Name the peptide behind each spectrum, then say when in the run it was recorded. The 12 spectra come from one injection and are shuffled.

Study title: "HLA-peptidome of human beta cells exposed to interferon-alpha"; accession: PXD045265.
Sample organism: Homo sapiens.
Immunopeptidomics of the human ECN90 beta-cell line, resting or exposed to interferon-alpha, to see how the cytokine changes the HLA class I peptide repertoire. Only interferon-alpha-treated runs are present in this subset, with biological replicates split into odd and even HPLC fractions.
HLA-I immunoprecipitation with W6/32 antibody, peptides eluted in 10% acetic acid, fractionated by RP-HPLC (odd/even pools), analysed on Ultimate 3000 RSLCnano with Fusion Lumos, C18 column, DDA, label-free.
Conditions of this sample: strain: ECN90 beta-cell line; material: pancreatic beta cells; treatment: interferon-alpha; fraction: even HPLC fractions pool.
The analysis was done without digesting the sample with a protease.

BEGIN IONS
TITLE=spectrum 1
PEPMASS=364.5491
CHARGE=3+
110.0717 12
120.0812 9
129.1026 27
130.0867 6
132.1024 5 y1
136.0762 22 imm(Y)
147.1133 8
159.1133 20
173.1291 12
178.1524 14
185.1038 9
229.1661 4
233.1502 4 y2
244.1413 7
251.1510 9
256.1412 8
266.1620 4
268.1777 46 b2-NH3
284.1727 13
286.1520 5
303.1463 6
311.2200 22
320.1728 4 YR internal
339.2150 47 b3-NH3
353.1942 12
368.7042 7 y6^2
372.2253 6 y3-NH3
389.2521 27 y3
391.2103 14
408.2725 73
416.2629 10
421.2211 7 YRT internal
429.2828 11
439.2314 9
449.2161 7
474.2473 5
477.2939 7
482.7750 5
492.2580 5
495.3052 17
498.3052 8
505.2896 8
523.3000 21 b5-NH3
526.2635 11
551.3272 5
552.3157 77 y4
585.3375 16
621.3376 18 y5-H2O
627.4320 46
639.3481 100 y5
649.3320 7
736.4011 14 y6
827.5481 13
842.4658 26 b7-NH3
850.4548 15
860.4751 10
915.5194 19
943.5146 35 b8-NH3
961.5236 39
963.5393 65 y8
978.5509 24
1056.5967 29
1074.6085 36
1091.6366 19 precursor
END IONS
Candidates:
#1 KRAPSYRTL - 0.99
Retention time: 27.3 min

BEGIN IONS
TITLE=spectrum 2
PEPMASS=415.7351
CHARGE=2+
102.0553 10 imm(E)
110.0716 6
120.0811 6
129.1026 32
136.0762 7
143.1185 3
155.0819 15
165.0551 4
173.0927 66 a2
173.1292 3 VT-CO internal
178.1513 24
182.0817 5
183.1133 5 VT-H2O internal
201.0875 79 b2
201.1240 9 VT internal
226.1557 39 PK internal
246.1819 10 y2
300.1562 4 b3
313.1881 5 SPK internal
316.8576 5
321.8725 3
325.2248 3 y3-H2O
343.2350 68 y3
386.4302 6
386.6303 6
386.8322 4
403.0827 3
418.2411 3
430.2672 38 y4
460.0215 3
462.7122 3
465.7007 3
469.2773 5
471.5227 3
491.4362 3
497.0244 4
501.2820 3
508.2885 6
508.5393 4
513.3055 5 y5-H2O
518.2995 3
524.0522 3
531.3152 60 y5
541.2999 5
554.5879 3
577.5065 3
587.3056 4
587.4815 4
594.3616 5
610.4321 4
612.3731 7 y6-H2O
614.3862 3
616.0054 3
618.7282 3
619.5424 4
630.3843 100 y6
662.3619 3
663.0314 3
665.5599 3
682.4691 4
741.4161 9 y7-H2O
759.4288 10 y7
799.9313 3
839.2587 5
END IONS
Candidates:
#1 AEVTSPKV - 0.99
Retention time: 33.8 min

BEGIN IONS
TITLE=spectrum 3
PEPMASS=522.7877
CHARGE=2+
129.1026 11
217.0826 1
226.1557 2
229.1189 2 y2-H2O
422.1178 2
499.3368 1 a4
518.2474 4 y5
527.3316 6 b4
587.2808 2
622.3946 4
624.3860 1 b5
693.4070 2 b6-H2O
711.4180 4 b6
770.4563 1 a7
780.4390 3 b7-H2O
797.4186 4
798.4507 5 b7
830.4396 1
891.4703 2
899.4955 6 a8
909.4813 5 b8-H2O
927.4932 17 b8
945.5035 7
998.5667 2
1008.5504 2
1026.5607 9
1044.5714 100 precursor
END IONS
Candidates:
#1 REKLPSSEV - 0.99
Retention time: 31.0 min

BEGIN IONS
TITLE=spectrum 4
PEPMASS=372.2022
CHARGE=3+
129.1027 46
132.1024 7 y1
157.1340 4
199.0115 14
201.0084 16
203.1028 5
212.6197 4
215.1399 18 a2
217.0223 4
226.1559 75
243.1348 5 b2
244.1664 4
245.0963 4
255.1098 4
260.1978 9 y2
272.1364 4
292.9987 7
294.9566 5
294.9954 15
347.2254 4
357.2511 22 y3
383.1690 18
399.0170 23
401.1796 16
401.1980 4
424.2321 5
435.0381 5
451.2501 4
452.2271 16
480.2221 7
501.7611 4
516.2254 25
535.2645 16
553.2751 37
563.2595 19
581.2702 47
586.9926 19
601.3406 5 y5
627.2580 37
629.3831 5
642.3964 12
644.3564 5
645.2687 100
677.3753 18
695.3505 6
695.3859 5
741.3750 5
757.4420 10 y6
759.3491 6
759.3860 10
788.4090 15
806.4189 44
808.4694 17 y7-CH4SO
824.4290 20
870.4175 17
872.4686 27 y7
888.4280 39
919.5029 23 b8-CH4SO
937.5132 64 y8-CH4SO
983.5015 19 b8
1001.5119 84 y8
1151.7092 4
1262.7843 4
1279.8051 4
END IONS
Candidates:
#1 IEDRPM[+15.9949]PKL - 0.99
Retention time: 34.5 min

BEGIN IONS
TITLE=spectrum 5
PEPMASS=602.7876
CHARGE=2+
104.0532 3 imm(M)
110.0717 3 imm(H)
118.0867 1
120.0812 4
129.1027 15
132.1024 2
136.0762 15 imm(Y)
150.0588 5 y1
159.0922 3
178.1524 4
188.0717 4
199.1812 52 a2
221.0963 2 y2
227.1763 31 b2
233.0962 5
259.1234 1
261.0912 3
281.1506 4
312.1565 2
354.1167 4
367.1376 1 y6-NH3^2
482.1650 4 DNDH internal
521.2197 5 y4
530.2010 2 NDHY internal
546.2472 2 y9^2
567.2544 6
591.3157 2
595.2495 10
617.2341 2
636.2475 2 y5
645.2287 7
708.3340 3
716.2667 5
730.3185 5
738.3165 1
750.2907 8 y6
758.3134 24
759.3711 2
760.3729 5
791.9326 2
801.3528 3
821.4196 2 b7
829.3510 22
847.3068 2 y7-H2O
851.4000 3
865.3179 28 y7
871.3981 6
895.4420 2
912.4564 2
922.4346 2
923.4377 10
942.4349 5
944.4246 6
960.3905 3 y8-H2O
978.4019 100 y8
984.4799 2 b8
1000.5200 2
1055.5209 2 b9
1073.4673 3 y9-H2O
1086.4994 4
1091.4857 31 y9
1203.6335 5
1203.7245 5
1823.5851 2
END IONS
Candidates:
#1 ILLDNDHYAM - 0.99
Retention time: 61.9 min

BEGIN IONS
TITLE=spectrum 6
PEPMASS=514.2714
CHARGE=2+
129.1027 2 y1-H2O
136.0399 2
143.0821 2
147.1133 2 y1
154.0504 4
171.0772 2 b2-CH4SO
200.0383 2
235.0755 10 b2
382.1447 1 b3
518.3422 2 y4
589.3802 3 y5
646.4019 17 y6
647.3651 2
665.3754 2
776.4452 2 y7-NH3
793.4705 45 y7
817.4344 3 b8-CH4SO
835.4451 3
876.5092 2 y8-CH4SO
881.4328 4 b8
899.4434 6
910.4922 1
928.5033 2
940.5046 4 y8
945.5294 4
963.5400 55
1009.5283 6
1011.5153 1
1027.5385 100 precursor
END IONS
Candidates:
#1 SM[+15.9949]FGASRKK - 0.99
Retention time: 21.0 min

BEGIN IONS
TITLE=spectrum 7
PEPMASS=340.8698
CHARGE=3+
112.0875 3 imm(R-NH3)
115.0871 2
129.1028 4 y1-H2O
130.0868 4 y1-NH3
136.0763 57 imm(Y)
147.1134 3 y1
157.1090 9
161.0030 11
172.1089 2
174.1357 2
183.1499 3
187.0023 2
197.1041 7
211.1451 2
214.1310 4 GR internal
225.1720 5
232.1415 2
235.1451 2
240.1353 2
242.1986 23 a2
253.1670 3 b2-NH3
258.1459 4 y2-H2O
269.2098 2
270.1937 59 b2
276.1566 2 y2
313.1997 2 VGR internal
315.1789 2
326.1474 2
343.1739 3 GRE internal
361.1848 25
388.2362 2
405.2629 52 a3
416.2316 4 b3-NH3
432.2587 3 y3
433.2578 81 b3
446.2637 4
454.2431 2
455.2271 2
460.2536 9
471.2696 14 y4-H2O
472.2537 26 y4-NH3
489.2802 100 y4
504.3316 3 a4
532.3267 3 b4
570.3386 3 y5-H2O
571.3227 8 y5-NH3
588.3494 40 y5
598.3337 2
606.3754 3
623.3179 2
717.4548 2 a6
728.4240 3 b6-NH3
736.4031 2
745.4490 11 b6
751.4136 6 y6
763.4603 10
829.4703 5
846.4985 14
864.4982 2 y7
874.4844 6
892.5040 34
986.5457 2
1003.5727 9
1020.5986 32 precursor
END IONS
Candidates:
#1 RLYVGREK - 0.99
Retention time: 25.0 min

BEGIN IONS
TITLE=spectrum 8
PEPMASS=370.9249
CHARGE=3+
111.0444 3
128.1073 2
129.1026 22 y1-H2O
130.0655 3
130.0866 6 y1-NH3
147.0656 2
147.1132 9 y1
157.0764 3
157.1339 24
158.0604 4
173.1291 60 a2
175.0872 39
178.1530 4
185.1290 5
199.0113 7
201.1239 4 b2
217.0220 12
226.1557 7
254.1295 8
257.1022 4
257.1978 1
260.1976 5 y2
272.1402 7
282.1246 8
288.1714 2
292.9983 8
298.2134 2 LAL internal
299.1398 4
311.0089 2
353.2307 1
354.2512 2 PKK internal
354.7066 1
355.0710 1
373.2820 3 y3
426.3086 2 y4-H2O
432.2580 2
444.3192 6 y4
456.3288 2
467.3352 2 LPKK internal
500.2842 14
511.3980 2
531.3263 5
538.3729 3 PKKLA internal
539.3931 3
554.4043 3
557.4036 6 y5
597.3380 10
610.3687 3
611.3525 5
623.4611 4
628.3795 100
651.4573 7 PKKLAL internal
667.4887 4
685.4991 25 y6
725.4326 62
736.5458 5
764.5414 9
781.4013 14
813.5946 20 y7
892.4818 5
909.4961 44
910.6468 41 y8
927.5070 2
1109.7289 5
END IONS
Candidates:
#1 SLPKKLALLK - 0.99
Retention time: 39.6 min

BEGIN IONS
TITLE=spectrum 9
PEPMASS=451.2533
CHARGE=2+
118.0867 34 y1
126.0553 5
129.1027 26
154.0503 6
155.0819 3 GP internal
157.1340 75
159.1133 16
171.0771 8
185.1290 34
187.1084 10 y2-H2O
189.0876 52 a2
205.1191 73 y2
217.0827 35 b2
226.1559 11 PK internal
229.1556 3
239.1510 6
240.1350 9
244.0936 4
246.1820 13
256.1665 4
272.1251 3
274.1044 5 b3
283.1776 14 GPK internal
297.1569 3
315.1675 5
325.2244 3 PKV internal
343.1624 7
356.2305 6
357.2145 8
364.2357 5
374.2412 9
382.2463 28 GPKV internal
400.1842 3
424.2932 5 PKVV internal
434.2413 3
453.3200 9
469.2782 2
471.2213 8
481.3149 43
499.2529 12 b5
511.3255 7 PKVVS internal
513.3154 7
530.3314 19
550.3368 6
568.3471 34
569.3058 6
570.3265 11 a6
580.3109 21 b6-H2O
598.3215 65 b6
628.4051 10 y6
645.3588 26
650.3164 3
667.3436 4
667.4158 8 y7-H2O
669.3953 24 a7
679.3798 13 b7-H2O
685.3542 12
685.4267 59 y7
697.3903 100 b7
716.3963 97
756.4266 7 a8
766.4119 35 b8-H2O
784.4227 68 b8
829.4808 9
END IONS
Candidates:
#1 SEGPKVVSV - 0.99
Looks chimeric with: ALADGVQKV (2+), giving b2 = 185.13 | y2 = 246.18 | b3 = 256.17 | y3 = 374.24 | y5 = 530.33 | y6 = 645.36 | y7 = 716.40 | y8 = 829.48
Retention time: 39.7 min

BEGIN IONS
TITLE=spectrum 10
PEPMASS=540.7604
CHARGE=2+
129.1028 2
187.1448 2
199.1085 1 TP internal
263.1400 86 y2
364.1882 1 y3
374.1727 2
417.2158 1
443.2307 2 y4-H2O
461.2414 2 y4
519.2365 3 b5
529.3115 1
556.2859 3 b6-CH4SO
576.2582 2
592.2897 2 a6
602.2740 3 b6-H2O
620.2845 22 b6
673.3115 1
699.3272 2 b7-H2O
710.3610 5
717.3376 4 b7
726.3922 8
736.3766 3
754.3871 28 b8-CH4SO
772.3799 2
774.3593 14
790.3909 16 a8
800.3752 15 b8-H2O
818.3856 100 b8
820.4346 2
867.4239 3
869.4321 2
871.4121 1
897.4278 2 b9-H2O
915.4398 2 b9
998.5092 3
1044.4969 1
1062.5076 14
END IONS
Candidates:
#1 SRM[+15.9949]GATPTPF - 0.99
Retention time: 41.5 min

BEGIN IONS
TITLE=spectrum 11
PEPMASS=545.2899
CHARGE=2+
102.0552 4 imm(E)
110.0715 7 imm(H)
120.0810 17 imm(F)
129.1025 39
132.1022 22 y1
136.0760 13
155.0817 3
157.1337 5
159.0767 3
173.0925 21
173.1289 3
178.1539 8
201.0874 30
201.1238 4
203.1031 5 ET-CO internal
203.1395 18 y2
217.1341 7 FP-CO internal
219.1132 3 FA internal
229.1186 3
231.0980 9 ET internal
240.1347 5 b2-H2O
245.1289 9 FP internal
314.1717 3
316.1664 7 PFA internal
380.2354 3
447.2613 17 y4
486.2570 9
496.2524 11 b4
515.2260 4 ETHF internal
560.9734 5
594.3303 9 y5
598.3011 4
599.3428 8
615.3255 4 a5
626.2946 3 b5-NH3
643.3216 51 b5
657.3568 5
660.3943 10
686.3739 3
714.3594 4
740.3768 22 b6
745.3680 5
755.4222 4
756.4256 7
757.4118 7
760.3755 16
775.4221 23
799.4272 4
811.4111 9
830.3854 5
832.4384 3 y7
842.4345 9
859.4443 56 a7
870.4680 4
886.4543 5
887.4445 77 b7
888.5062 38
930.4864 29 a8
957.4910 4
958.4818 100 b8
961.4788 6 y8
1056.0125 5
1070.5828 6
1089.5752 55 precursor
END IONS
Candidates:
#1 KETHFPFAI - 0.99
Retention time: 57.8 min

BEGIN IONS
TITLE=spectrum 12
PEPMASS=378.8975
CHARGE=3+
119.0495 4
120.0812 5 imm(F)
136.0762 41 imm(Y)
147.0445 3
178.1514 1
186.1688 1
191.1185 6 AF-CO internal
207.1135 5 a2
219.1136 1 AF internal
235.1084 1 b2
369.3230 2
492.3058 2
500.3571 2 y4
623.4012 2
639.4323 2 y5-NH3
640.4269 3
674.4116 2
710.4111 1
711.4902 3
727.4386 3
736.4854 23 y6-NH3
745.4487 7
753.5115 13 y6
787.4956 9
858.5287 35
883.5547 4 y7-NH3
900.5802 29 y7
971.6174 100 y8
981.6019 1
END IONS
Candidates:
#1 YAFPRVRII - 0.99
Retention time: 60.3 min